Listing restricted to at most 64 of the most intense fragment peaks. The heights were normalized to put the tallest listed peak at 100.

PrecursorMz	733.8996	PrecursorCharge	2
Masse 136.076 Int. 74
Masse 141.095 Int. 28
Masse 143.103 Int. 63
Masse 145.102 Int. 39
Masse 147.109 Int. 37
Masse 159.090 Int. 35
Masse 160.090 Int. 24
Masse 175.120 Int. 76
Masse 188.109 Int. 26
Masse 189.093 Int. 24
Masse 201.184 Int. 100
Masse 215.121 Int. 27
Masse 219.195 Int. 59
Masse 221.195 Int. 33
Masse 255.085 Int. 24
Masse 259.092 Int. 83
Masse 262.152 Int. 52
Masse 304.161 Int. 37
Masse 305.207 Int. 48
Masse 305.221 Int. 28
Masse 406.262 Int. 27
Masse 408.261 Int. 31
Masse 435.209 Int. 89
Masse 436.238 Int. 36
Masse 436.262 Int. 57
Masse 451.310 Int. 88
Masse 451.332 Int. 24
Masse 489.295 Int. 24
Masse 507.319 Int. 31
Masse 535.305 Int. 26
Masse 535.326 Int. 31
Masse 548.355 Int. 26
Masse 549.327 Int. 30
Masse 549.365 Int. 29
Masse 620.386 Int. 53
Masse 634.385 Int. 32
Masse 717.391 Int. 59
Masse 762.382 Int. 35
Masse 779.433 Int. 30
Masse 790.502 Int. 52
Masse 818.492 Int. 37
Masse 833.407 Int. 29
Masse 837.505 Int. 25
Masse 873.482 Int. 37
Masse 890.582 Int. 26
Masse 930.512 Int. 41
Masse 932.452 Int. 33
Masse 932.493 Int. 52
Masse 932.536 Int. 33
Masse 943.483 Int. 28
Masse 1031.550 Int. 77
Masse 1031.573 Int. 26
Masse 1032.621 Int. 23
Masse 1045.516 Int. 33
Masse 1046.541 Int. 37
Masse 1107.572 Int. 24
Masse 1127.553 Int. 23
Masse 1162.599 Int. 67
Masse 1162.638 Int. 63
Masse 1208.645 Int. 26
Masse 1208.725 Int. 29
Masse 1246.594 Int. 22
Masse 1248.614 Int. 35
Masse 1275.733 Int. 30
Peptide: [iTRAQ8plex]-MVVALVDMER
Reliability: 0.99
Modified residues: an iTRAQ 8-plex tag on the N-terminus; Chemical formula: C56[13C]7H111N16[15N]O18S2; Calculated mass: 1465.7940 Da; Share of listed intensity explained: 23%; Bond coverage: 7 of 9; Observed mass: 1465.785 Da; Residues whose order the peaks leave open: L5-D7
Annotation:
mz,ion
435.209,y3
1031.550,y9
175.120,y1
436.262,b1
932.493,y8
304.161,y2
762.382,y6
634.385,b3
408.261,a1
507.319,a2
535.326,b2
833.407,y7
1032.621,b7

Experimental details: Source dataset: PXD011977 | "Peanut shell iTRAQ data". The sample analysed here came from Arachis hypogaea. The sample: run type: fraction series; material: shell; extract: high-pH reversed-phase peptide fraction; itraq channels: mixed treatment conditions. Enzyme: trypsin. Acquisition was done on TripleTOF 5600.